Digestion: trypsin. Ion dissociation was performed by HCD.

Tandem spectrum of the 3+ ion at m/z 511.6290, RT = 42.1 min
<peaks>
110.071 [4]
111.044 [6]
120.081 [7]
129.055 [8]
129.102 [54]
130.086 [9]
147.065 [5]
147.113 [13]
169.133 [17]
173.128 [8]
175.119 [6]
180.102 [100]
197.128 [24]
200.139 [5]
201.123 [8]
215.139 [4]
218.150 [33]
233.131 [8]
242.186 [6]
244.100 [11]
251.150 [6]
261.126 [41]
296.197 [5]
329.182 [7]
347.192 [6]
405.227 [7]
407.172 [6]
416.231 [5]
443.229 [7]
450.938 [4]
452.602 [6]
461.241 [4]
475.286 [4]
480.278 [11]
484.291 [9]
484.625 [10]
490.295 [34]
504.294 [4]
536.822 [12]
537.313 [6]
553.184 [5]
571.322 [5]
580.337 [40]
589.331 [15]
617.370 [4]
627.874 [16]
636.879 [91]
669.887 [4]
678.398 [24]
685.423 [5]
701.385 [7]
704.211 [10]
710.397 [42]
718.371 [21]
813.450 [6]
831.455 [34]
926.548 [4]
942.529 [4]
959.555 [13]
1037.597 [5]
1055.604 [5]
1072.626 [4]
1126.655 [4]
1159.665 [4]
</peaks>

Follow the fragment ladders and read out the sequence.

A precursor at m/z 511.6290 with charge 3+ means a neutral mass of 1531.865 Da.

y series, read from the C-terminus, beginning at water plus a proton (19.018):
y1 147.113: +128.095 = K
y2 218.150: +71.037 = A
y3 347.192: +129.042 = E
y4 475.286: +128.094 = K
y5 589.331: +114.045 = N
y6 718.371: +129.040 = E
y7 831.455: +113.084 = L/I
y8 959.555: +128.100 = K
y9 1072.626: +113.071 = L/I
y10 1159.665: +87.039 = S
Interval from the last y ion to the full peptide (MH+): 373.21 = a gap that this step does not resolve

Reading from the N-terminal end, the b series starts at a proton (1.007):
b2 261.126: +260.119 = a gap that could be L/I + M(+15.99), or P + Y
b4 461.241: +200.115 = a gap that could be L/I + S, or T + V

Given the precursor mass, the b ion at 261.126 and the y ion at 1159.665 break bonds that are 113.09 apart: L/I

These steps get as far as [260.119 Da]LSLKLENKEAK, leaving the gaps open. Mass does not tell L from I, so L stands for either.

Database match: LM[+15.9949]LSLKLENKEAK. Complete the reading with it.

The gap of 260.119 is LM[+15.9949], calculated 260.119.
Its calculated mass is 1531.864 Da, and the precursor gives 1531.865.

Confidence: firm, 99%
Fragment matches: [(129.102, "y1-H2O"), (130.086, "y1-NH3"), (147.113, "y1"), (197.128, "b2-CH4SO"), (200.139, "y2-H2O"), (201.123, "y2-NH3"), (218.150, "y2"), (233.131, "a2"), (242.186, "internal LK"), (261.126, "b2"), (329.182, "y3-H2O"), (347.192, "y3"), (416.231, "y7²⁺"), (443.229, "b4-H2O"), (461.241, "b4"), (475.286, "y4"), (480.278, "y8²⁺"), (490.295, "parent-CH4SO³⁺"), (536.822, "y9²⁺"), (571.322, "y5-H2O"), (580.337, "y10²⁺"), (589.331, "y5"), (627.874, "y11-H2O²⁺"), (636.879, "y11²⁺"), (678.398, "y12-CH4SO²⁺"), (701.385, "y12-H2O²⁺"), (710.397, "y12²⁺"), (718.371, "y6"), (813.450, "y7-H2O"), (831.455, "y7"), (942.529, "y8-NH3"), (959.555, "y8"), (1055.604, "y9-NH3"), (1072.626, "y9"), (1159.665, "y10")]